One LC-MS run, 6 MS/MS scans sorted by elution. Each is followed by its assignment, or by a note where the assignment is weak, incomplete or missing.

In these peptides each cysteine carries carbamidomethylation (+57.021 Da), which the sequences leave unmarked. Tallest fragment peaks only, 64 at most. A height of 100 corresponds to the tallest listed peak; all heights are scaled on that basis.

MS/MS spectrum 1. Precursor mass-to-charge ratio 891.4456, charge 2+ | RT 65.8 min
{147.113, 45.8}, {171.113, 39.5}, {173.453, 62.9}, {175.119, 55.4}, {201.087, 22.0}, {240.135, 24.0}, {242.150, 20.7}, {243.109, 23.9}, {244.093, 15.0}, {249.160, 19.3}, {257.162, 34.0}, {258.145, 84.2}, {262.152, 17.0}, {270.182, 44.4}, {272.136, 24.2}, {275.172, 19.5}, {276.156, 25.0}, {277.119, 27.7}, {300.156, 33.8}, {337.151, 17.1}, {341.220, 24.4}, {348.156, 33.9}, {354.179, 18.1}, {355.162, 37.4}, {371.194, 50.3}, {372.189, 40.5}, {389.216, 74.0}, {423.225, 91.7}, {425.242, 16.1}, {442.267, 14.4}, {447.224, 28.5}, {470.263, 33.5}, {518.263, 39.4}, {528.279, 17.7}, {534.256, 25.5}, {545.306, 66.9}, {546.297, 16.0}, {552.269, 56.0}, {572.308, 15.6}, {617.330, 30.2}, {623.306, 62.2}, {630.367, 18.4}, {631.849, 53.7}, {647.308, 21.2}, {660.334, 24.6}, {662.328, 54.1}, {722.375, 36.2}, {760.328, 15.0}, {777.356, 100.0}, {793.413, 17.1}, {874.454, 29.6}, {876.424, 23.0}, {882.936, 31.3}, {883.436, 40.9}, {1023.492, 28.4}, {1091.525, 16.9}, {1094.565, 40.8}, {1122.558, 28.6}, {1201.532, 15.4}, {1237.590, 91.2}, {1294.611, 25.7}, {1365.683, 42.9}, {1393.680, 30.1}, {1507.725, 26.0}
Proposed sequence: RDFKDDVFVN(+0.98)GVNQK 0.99
Intensity explained: 50%
Source protein: TonB-dependent receptor plug domain protein (HMPREF0397_0113, D5RA78)
Peak annotations: 777.356: b6, 1237.590: b10, 258.145: y2-NH3, 389.216: y3, 545.306: y5, 552.269: y10-NH3^2, 662.328: b5, 371.194: internal-VN(+0.98)GV, 147.113: y1, 1365.683: a12, 883.436: prec-NH3^2 M+1, 1094.565: a9, 372.189: y3-NH3, 257.162: y2-H2O, 882.936: prec-NH3^2, 1393.680: b12, 1122.558: b9, 1023.492: b8, 1507.725: b13, 1294.611: b11, 660.334: y6, 272.136: b2, 243.109: internal-NQ, 876.424: b7, 275.172: y2, 528.279: y5-NH3, 760.328: b6-NH3

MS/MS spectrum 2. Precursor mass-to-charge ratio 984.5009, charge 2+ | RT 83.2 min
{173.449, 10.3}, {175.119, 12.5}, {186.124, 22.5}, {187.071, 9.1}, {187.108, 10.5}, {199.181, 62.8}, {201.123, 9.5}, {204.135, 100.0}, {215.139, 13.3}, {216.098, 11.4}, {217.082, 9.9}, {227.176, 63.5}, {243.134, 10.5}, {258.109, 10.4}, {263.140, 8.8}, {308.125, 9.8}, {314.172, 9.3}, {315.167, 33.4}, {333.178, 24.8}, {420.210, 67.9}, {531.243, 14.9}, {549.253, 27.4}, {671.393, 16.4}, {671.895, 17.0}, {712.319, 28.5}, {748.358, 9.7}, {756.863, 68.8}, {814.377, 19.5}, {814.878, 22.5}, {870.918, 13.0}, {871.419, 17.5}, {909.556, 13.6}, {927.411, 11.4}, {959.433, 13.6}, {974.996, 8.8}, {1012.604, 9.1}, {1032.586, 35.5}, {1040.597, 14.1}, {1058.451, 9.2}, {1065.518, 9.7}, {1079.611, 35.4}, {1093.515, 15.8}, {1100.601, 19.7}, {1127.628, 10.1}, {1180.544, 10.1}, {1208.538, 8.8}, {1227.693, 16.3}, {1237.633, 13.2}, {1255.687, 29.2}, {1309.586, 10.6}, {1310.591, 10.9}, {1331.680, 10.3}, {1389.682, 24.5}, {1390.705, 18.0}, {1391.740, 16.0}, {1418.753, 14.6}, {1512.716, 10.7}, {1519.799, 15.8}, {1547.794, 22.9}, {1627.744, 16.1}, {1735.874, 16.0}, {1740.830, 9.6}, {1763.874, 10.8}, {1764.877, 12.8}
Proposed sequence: ILLN(+0.98)GRLQMSQYESEGK selected as M+1 0.90
Intensity explained: 69%
Source protein: Single-stranded DNA-binding protein (ssb, Q8RE26)
Peak annotations: 204.135: y2, 756.863: y13^2, 420.210: y4, 227.176: b2, 199.181: a2, 315.167: y3-H2O, 1255.687: b11, 712.319: y6, 549.253: y5, 333.178: y3, 1547.794: b13, 186.124: y2-H2O, 814.878: y14^2 M+1, 814.377: y14^2, 871.419: y15^2 M+1, 1227.693: a11, 1627.744: y14, 1735.874: a15, 1519.799: a13, 531.243: y5-H2O, 1418.753: b12, 1040.597: b9, 909.556: b8, 870.918: y15^2, 1764.877: b15 M+1, 216.098: internal-SQ, 927.411: y8, 1763.874: b15, 1512.716: y13, 187.108: y2-NH3, 1127.628: b10, 217.082: internal-ES, 1740.830: y15, 1058.451: y9, 1012.604: a9, 187.071: internal-EG, 974.996: prec-H2O^2

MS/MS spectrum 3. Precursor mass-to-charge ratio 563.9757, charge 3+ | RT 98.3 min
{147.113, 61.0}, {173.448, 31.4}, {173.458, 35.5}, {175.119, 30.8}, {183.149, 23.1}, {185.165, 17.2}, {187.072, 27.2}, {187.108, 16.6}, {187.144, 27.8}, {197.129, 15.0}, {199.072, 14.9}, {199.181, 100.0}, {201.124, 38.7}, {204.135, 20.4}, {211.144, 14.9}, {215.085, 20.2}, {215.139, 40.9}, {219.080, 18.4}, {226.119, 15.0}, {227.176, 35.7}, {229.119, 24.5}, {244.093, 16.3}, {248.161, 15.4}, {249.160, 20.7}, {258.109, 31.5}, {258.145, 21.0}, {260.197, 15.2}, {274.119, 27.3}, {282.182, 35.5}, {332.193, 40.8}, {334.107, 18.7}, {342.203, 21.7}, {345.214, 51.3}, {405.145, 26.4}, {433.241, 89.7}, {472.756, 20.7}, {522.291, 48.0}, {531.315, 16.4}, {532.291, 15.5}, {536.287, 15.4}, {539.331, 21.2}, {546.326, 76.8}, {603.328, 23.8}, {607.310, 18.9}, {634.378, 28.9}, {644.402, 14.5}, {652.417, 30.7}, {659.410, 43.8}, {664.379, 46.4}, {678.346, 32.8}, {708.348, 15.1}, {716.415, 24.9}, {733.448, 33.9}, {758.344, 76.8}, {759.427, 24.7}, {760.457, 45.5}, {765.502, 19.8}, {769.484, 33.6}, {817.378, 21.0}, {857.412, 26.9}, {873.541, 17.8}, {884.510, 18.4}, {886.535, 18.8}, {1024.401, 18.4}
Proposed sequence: LIDAAM(+15.99)ADLTIITGQK 0.99
Intensity explained: 34%
Source protein: Large ribosomal subunit protein uL5 (rplE, Q8RIG8)
Peak annotations: 199.181: a2, 433.241: y4, 546.326: y5, 147.113: y1, 760.457: y7, 659.410: y6, 332.193: y3, 227.176: b2, 258.109: internal-DAA, 405.145: internal-DAAM(+15.99), 342.203: b3, 258.145: y2-NH3, 817.378: b8, 334.107: internal-M(+15.99)AD, 873.541: y8

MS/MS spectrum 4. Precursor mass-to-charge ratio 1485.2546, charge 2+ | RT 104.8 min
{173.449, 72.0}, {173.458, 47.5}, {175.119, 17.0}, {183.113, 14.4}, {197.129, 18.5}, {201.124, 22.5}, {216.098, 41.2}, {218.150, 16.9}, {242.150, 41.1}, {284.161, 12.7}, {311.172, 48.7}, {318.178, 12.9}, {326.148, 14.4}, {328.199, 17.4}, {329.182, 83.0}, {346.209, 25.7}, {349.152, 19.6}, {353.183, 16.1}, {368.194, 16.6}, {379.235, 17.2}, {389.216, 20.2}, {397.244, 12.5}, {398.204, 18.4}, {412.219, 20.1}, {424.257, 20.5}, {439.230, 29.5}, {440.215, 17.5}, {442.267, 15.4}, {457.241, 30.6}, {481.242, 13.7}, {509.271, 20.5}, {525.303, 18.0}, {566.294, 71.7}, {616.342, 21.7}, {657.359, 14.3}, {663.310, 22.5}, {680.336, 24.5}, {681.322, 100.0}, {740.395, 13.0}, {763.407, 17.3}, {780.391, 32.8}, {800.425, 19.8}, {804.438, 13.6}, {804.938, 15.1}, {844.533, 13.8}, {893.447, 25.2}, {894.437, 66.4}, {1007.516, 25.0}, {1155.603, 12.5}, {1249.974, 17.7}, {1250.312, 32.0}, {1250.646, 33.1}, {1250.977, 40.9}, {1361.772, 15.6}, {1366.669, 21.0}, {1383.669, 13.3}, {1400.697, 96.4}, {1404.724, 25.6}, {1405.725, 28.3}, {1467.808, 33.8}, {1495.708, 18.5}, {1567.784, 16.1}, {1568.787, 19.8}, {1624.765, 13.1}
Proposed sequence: GAISQISLTAGTFNIESGNTINVN(+0.98)GYQAK 0.98
Intensity explained: 42%
Source protein: Outer membrane autotransporter barrel domain protein (HMPREF0397_1639, D5REK4)
Peak annotations: 681.322: y6, 329.182: b4, 566.294: y5, 894.437: y8, 311.172: b4-H2O, 242.150: b3, 780.391: y7, 457.241: b5, 439.230: b5-H2O, 346.209: y3, 1007.516: y9, 201.124: y2-NH3, 1366.669: y13, 509.271: y4, 349.152: internal-GYQ, 1495.708: y14, 440.215: b5-NH3, 328.199: y3-H2O, 218.150: y2, 442.267: internal-ISQI, 657.359: b7

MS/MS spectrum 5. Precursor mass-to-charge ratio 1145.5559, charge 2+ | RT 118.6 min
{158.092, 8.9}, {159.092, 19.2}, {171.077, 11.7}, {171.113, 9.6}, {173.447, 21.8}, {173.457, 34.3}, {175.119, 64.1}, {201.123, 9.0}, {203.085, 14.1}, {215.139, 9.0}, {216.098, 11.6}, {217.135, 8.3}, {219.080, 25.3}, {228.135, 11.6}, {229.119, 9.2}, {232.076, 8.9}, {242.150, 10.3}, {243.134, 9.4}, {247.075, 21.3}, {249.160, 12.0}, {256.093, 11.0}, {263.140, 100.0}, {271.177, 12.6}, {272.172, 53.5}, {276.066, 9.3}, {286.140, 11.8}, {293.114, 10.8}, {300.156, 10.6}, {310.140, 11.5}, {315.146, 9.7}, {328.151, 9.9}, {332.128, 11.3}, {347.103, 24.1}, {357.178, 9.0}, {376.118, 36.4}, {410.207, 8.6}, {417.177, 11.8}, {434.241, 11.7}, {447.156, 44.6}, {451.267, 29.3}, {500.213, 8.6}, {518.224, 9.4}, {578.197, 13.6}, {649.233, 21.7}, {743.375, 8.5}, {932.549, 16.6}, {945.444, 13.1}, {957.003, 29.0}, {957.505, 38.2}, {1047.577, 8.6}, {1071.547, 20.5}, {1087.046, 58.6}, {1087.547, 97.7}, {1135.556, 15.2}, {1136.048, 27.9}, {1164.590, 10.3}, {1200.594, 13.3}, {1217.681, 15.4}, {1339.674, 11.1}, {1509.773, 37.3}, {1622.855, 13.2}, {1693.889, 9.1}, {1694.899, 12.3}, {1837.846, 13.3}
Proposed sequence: DMEAMAIGLRESLQYEYIR selected as M+2 0.99
Intensity explained: 59%
Source protein: Tyrosine phenol-lyase (tpl, Q8RHM6)
Peak annotations: 1087.547: y18^2 M+1, 175.119: y1, 1087.046: y18^2, 447.156: b4, 957.505: y16^2 M+1, 1509.773: y12-NH3, 376.118: b3, 451.267: y3, 957.003: y16^2, 1136.048: prec-NH3^2, 219.080: a2, 649.233: b6, 247.075: b2, 1071.547: y8, 1135.556: prec-H2O^2, 203.085: internal-AM, 578.197: b5, 1200.594: y9, 1837.846: b16, 1622.855: y13-NH3, 271.177: y2-NH3, 1694.899: y14-NH3 M+1, 434.241: y3-NH3, 332.128: internal-MEA, 1339.674: y10-NH3, 293.114: internal-YE, 242.150: internal-LQ, 171.113: internal-IG, 1693.889: y14-NH3, 201.123: internal-SL, 158.092: y1-NH3, 743.375: y5

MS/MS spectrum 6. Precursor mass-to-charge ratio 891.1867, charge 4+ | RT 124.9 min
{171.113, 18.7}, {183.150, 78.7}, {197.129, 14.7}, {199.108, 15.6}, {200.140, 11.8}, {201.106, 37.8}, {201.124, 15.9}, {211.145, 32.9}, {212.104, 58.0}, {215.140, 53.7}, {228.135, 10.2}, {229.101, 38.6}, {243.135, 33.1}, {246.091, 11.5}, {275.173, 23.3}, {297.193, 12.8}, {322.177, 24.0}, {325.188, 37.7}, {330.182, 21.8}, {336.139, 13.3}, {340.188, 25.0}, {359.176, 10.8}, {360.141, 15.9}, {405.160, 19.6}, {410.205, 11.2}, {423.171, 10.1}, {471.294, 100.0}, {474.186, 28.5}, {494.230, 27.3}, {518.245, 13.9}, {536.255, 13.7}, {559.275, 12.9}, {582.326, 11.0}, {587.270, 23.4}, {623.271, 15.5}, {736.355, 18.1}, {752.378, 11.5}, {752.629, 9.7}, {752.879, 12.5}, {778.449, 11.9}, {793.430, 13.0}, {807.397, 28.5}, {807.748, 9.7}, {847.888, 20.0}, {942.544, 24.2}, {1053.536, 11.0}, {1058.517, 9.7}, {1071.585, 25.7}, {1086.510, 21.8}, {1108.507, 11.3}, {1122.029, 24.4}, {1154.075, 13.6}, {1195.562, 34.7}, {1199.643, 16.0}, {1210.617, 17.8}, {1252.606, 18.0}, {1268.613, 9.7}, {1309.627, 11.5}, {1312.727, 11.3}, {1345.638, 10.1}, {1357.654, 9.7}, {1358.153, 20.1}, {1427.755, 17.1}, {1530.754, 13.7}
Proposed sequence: ISFMGLPTPNIFAGGENFHGKYEFVALESMEK selected as M+1 0.75 / ISFMGLPTPN(+0.98)IFAGGENFHGKYEFVALESMEK 0.10
The extra dalton could be deamidation or an isotope peak.
Source protein: Peptidase T (pepT, P58794)
Peak annotations (first sequence): 325.188: internal-PNI, 1195.562: y21^2, 807.397: y7, 494.230: y4, 1122.029: y20^2, 330.182: b3-H2O, 1086.510: y19^2, 1358.153: y24^2 M+1, 736.355: y6, 201.124: b2, 623.271: y5, 518.245: b5-H2O, 536.255: b5, 1530.754: y13, 336.139: internal-FMG, 410.205: internal-PTPN, 1053.536: y9, 1345.638: y11, 423.171: internal-SFMG, 1357.654: y24^2

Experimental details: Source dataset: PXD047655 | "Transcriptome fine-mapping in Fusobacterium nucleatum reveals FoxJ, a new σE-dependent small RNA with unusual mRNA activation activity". Organism of origin: Fusobacterium nucleatum subsp. nucleatum ATCC 23726. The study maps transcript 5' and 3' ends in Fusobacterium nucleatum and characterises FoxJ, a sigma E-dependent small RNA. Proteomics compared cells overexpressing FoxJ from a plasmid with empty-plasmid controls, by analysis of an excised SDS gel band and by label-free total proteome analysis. Conditions of this sample: strain: ATCC 23726; material: cells; genome: NZ_CP028109.1. Proteolysis was carried out with trypsin. Fragmentation: HCD; instrument: Orbitrap Fusion.